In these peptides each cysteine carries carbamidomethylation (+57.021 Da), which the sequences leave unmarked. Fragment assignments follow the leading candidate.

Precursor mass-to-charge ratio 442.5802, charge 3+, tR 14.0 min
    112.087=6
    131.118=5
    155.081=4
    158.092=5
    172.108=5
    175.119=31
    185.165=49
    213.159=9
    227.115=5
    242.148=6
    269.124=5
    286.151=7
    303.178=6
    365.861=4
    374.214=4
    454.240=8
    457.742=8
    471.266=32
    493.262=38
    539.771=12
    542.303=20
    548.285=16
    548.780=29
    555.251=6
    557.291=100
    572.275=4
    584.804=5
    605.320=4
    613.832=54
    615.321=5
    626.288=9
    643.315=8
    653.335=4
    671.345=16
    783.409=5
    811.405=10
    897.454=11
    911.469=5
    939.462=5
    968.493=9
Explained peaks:
175.119: y1 +R
303.178: y2 +Q
374.214: y3 +A
471.266: y4 +P
542.303: y5 +A
671.345: y6 +E
457.742: y8²⁺ +SR
493.262: y9²⁺ +A
557.291: y10²⁺ +Q
613.832: y11²⁺ +L
213.159: b2 +VL
158.092: y1-NH3
286.151: y2-NH3
454.240: y4-NH3
653.335: y6-H2O
897.454: y8-NH3
968.493: y9-NH3
548.285: y10-H2O²⁺
548.780: y10-NH3²⁺
605.320: y11-NH3²⁺
185.165: a2
242.148: internal-LQ
112.087: immonium R-NH3
Matches: {"VLQASREAPAQR": 0.99}
Mods: none | Calculated monoisotopic mass: 1324.7211 Da | Residues the ladder does not order: S5-R6

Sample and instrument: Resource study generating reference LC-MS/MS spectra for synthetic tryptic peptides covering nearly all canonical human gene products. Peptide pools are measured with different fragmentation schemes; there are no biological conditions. Sample conditions: run type: standard. The peptide ions were fragmented by HCD. The peptides are synthetic standards.